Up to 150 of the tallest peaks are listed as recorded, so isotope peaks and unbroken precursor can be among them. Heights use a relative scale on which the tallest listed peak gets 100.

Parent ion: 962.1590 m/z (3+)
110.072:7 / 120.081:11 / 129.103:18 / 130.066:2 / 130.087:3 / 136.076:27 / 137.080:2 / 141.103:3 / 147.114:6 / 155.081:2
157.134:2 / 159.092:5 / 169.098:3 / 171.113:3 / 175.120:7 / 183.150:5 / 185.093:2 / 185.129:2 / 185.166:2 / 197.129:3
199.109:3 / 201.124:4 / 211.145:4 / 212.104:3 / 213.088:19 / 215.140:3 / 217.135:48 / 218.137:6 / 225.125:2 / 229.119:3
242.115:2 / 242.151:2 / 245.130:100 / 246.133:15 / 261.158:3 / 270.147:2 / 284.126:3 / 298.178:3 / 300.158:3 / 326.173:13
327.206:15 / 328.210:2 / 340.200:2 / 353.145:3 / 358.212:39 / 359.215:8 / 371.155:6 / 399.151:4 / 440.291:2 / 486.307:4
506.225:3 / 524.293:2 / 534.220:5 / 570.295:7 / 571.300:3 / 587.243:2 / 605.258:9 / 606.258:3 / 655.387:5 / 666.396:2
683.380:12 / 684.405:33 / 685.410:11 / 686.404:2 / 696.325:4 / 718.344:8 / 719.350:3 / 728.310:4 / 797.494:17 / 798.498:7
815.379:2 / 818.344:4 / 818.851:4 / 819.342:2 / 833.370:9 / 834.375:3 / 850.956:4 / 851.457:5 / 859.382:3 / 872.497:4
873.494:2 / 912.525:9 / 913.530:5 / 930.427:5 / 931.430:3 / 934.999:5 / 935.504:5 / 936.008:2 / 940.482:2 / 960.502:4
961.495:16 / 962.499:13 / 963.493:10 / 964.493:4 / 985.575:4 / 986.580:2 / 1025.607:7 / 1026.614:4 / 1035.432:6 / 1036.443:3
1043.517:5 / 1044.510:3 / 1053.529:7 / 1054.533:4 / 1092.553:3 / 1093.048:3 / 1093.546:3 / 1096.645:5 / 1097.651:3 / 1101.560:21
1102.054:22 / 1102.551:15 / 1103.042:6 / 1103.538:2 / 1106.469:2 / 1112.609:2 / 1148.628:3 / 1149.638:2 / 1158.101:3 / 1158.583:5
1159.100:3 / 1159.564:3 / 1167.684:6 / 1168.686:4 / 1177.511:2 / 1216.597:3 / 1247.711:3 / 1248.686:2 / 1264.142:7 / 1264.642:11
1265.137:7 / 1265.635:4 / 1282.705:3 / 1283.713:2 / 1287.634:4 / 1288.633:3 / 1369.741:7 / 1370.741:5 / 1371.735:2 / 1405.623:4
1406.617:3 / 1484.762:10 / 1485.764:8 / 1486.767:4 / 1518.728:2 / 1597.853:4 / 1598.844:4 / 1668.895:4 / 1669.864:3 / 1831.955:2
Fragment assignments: 147.114 y1 +K, 261.158 y2 +N, 486.307 y4 +KP, 684.405 y6 +PT, 797.494 y7 +L, 912.525 y8 +D, 1025.607 y9 +L, 1096.645 y10 +A, 1167.684 y11 +A, 1282.705 y12 +D, 1369.741 y13 +S, 1484.762 y14 +D, 1597.853 y15 +I, 1668.895 y16 +A, 1831.955 y17 +Y, 1101.560 y21++, 1158.101 y22++ +I, 245.130 b2 +PF, 358.212 b3 +I, 570.295 b5 +PD, 683.380 b6 +I, 1053.529 b10, 1216.597 b11 +Y, 1287.634 b12 +A, 1264.142 b24++, 129.103 y1-H2O, 130.087 y1-NH3, 666.396 y6-H2O, 1092.553 y21-H2O++, 340.200 b3-H2O, 217.135 a2, 655.387 a6, 155.081 internal PG, 157.134 internal AI-CO, 171.113 internal PT-CO, 183.150 internal IP-CO, 185.093 internal PD-CO, 185.129 internal AI, 199.109 internal PT, 201.124 internal DI-CO, 211.145 internal IP, 212.104 internal PN, 213.088 internal PD, 229.119 internal DI, 242.115 internal PGS, 300.158 internal AID, 326.173 internal IPD, 327.206 internal PTK, 440.291 internal LPTK, 534.220 internal PGSEY, 605.258 internal PGSEYA, 120.081 F immonium, 136.076 Y immonium, 137.080 Y immonium 13C, 218.137 a2 13C, 246.133 b2 13C, 328.210 internal PTK 13C, 359.215 b3 13C, 571.300 b5 13C, 606.258 internal PGSEYA 13C, 685.410 y6 13C, 798.498 y7 13C, 913.530 y8 13C, 1026.614 y9 13C, 1054.533 b10 13C, 1093.048 y21-H2O++ 13C, 1093.546 y21-H2O++ 13C2, 1097.651 y10 13C, 1102.054 y21++ 13C, 1102.551 y21++ 13C2, 1168.686 y11 13C, 1264.642 b24++ 13C, 1265.137 b24++ 13C2, 1265.635 b24++ 13C3, 1283.713 y12 13C, 1288.633 b12 13C, 1370.741 y13 13C, 1371.735 y13 13C2, 1485.764 y14 13C, 1486.767 y14 13C2, 1598.844 y15 13C
Shortlist:
- PFIPDIPGSEYAIDSDAALDLPTKPNK - 0.99
Chemical formula: C131H202N30O43
Calculated monoisotopic mass: 2883.4542 Da
Precursor mass error: +0.3 ppm
Share of listed intensity explained: 73%
Bonds covered: 20 of 26
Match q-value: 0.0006
Precursor neutral mass: 2883.455 Da
Stretches of unproven order: P1-F2, P4-D5, P7-E10, P22-T23

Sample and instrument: Proteins were digested with trypsin. Fragmentation by HCD.